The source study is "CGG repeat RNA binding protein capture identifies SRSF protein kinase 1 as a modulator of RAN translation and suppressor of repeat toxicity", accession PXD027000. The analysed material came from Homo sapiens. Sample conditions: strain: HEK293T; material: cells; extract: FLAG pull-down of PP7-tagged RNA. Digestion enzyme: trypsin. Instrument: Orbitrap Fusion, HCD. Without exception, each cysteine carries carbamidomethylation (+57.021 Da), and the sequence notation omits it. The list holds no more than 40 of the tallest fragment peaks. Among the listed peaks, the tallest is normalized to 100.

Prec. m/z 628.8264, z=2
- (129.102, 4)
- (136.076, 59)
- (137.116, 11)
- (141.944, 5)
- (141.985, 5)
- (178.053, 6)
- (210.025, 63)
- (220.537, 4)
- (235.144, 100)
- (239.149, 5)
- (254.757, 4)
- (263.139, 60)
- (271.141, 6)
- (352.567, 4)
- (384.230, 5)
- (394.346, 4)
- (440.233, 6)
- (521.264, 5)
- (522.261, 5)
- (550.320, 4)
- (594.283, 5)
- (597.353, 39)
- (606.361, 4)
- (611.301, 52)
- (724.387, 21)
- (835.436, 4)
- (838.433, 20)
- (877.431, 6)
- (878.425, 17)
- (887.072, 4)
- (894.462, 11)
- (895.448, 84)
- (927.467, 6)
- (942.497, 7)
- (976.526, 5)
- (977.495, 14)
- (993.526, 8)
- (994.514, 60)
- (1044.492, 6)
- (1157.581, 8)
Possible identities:
* VYVGNLGNNGNK[Label:13C(6)15N(2)]	very high
Modified residues: a heavy SILAC label on K12 | Mass error: -1.4 ppm | Share of listed intensity explained: 70% | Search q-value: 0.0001 | Order not shown by the fragments: G7-N8, N9-K12
Peak annotations:
- (129.102, 4) ?
- (136.076, 59) imm Y
- (137.116, 11) y1-H2O
- (141.944, 5) ?
- (141.985, 5) ?
- (178.053, 6) ?
- (210.025, 63) ?
- (220.537, 4) ?
- (235.144, 100) a2
- (239.149, 5) ?
- (254.757, 4) ?
- (263.139, 60) b2
- (271.141, 6) internal VGN
- (352.567, 4) ?
- (384.230, 5) ?
- (394.346, 4) ?
- (440.233, 6) y4
- (521.264, 5) ?
- (522.261, 5) ?
- (550.320, 4) ?
- (594.283, 5) y6-NH3
- (597.353, 39) ?
- (606.361, 4) ?
- (611.301, 52) y6
- (724.387, 21) y7
- (835.436, 4) ?
- (838.433, 20) y8
- (877.431, 6) ?
- (878.425, 17) y9-NH3
- (887.072, 4) ?
- (894.462, 11) ?
- (895.448, 84) y9
- (927.467, 6) ?
- (942.497, 7) ?
- (976.526, 5) ?
- (977.495, 14) y10-NH3
- (993.526, 8) ?
- (994.514, 60) y10
- (1044.492, 6) ?
- (1157.581, 8) y11